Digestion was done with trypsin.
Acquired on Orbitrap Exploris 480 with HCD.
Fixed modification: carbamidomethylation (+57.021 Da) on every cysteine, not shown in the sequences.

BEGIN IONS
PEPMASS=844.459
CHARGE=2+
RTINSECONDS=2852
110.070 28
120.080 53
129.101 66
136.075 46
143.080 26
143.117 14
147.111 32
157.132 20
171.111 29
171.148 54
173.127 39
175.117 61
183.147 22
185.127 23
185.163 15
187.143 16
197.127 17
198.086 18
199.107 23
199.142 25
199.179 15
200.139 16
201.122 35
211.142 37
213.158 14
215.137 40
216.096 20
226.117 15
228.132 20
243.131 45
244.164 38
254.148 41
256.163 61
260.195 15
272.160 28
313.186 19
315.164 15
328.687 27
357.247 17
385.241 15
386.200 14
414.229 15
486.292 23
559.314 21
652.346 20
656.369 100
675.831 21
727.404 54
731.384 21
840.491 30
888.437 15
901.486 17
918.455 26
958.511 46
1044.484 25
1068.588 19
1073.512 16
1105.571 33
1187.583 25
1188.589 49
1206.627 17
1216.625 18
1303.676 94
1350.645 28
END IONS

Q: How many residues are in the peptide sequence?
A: Peptide length = 16 residues.

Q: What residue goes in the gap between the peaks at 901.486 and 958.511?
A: Gap: 57.025 | Match: glycine (G) | Residue mass: 57.021

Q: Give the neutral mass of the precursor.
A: 1686.903 Da, calculated as (m/z − 1.00728) × 2.

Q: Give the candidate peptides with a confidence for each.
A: AALEPTFGGINLEDIK
Confidence in the match: high
Lower-ranked matches: none close

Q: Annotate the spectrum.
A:
m/z 120.080: F immonium
m/z 129.101: y1-H2O
m/z 143.080: b2
m/z 147.111: y1
m/z 228.132: int. GGI
m/z 256.163: b3
m/z 260.195: y2
m/z 652.346: y12²⁺
m/z 731.384: y6
m/z 901.486: y8
m/z 958.511: y9
m/z 1105.571: y10
m/z 1206.627: y11
m/z 1303.676: y12

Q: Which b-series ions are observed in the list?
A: b2 and b3.

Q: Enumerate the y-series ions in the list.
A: y1, y2, y6, y8, y9, y10, y11 and y12.

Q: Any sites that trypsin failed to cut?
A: No missed sites.